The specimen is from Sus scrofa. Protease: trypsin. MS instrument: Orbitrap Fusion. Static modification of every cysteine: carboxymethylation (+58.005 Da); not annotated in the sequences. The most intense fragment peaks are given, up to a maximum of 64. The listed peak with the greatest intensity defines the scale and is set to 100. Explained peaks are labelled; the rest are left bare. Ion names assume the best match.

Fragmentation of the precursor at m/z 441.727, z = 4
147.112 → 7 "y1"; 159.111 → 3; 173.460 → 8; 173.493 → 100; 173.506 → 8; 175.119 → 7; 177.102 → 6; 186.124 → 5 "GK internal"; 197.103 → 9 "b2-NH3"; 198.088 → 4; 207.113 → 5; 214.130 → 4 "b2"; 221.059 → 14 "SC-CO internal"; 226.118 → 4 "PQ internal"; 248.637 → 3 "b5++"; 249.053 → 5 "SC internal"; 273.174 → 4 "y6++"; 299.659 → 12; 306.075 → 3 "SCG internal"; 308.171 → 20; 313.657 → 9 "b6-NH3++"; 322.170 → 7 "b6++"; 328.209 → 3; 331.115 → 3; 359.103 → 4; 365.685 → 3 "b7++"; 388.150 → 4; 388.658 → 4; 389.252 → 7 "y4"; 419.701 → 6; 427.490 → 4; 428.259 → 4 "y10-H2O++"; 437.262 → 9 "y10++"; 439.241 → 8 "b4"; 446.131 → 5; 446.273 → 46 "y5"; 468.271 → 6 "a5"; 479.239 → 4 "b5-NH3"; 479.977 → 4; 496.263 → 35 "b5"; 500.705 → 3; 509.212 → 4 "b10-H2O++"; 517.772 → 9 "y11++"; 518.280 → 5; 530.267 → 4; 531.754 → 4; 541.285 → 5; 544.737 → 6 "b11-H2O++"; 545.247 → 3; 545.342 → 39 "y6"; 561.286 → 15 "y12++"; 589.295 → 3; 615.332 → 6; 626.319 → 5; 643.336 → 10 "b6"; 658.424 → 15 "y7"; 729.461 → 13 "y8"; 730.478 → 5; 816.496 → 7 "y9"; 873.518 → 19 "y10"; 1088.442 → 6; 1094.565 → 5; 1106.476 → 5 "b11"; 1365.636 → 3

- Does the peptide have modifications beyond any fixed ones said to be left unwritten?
  No, there is none to report.

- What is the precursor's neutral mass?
  That works out to 1762.879 Da: (m/z − 1.00728) × 4.

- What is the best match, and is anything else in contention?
  GRPQGFSCGSAIVGGGKK - confident

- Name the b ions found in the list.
  b2, b4, b5, b6, b7 and b11.

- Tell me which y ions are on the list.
  y1, y4, y5, y6, y7, y8, y9, y10, y11 and y12.

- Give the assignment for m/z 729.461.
  m/z 729.461 is y8: the last 8 residues (AIVGGGKK), charge 1+.